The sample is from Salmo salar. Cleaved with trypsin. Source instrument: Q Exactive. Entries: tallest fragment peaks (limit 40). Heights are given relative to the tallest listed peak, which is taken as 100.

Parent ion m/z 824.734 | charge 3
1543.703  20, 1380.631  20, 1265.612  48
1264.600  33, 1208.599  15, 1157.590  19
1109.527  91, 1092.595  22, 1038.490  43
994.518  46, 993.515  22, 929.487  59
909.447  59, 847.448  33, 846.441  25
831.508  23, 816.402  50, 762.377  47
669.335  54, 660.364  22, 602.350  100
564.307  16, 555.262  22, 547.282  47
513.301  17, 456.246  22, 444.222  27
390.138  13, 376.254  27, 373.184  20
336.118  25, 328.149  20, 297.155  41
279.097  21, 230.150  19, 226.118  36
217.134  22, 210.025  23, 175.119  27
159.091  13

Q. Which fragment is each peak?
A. 376.254 is y3; 602.350 is y5; 762.377 is y6; 909.447 is y7; 1038.490 is y8; 1109.527 is y9; 555.262 is y9^2+; 1208.599 is y10; 1265.612 is y11; 1380.631 is y12; 1543.703 is y13; 373.184 is b3; 669.335 is b6; 816.402 is b7; 929.487 is b8; 1264.600 is b11; 217.134 is a2; 226.118 is int(PQ); 230.150 is int(TK); 279.097 is int(YD); 297.155 is int(QPA); 328.149 is int(PET); 336.118 is int(YDG); 444.222 is int(PAQF); 456.246 is int(PETK)

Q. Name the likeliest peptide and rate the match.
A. FPQPAQFIYDGVAEFC(+57.02)PETKK
Conf.: confident
Next best: none in contention